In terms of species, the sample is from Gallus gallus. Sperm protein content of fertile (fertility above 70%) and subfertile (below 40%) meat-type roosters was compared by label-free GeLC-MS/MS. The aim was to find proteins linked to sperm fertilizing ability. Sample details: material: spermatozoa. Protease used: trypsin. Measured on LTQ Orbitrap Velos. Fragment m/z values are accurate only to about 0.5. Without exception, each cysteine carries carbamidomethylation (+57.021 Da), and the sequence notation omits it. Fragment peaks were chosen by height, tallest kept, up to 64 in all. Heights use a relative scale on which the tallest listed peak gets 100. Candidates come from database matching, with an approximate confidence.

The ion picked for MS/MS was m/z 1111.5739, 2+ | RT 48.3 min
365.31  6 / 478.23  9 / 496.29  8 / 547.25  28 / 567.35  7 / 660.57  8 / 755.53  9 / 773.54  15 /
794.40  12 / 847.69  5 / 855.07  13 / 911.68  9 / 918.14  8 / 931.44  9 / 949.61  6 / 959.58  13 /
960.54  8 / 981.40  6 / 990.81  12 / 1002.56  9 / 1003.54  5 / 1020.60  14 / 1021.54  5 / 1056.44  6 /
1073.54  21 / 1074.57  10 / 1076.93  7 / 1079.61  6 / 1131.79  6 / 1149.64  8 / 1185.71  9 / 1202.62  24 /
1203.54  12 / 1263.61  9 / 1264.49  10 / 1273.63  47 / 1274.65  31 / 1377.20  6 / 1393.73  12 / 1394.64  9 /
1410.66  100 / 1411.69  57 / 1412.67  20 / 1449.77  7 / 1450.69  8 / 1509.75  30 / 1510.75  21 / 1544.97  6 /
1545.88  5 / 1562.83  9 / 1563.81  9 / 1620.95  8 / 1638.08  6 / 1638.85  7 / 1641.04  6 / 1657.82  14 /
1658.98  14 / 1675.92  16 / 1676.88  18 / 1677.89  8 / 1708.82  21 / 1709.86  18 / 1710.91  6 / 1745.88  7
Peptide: ELGTIAQVHAENGELISQNAK, probability 0.99
Calculated mass: 2221.1339 Da
Bond coverage: 12 of 20
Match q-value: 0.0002
Source protein: Dihydropyrimidinase (DPYS, A0A8V0YK52)
Position in protein: 229-249
Taxon: Gallus gallus
Precursor neutral mass: 2221.133 Da
Peaks accounted for:
- y13, 1410.66
- y13 iso1, 1411.69
- y12, 1273.63
- y12 iso1, 1274.65
- y14, 1509.75
- y5, 547.25
- y11, 1202.62
- y10, 1073.54
- y14 iso1, 1510.75
- y16, 1708.82
- y16 iso1, 1709.86
- b16 iso1, 1676.88
- b16, 1675.92
- y7, 773.54
- b16-H2O, 1657.82
- b16-H2O iso1, 1658.98
- b10, 1020.60
- y16^2, 855.07
- y9, 959.58
- y13-NH3, 1393.73
- y19^2, 990.81
- b8-H2O, 794.40
- y11 iso1, 1203.54
- y10 iso1, 1074.57
- b9-H2O, 931.44
- y14^2 or y7-H2O, 755.53
- b15, 1562.83
- y17^2, 911.68
- b10-H2O, 1002.56
- y13-NH3 iso1, 1394.64
- b12, 1263.61
- b15 iso1, 1563.81
- y9 iso1, 960.54
- b5-H2O, 496.29
- b11, 1149.64
- b6-H2O, 567.35
- b14, 1449.77
- b17-NH3, 1745.88
- b9, 949.61
- y10-NH3, 1056.44
- b10 iso1, 1021.54